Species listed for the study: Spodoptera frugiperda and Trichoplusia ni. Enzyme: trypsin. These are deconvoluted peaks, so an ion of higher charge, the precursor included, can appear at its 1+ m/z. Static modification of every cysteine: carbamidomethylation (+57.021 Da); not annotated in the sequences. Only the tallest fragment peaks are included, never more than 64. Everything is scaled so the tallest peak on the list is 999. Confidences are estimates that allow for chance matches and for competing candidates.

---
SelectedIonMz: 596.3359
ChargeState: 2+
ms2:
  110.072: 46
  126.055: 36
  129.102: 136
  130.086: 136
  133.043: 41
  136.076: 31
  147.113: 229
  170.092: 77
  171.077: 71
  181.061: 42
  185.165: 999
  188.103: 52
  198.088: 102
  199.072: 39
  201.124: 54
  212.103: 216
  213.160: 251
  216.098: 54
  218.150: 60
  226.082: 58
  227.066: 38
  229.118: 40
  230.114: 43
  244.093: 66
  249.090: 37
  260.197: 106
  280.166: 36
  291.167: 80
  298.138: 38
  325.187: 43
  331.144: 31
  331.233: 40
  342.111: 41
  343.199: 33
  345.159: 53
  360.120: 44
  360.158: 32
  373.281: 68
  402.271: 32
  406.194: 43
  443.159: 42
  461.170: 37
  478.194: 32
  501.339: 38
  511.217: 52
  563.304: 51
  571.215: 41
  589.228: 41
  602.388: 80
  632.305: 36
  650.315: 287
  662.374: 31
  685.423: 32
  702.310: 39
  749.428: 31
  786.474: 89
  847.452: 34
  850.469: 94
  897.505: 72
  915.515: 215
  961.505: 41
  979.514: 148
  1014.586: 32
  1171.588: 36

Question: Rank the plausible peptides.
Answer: LVETM(+15.99)TQILK (almost certain)

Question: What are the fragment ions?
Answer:
- 147.113: y1
- 260.197: y2
- 373.281: y3
- 501.339: y4
- 602.388: y5
- 749.428: y6
- 850.469: y7
- 979.514: y8
- 213.160: b2
- 129.102: y1-H2O
- 130.086: y1-NH3
- 685.423: y6-CH4SO
- 786.474: y7-CH4SO
- 915.515: y8-CH4SO
- 961.505: y8-H2O
- 1014.586: y9-CH4SO
- 185.165: a2
- 201.124: internal-VE-CO
- 212.103: internal-TQ-H2O
- 229.118: internal-VE
- 230.114: internal-TQ
- 249.090: internal-TM(+15.99)
- 325.187: internal-TQI-H2O
- 343.199: internal-TQI
- 478.194: internal-TM(+15.99)TQ

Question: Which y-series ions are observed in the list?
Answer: y1, y2, y3, y4, y5, y6, y7 and y8.

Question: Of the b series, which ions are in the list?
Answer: b2.

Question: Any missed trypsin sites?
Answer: No missed sites.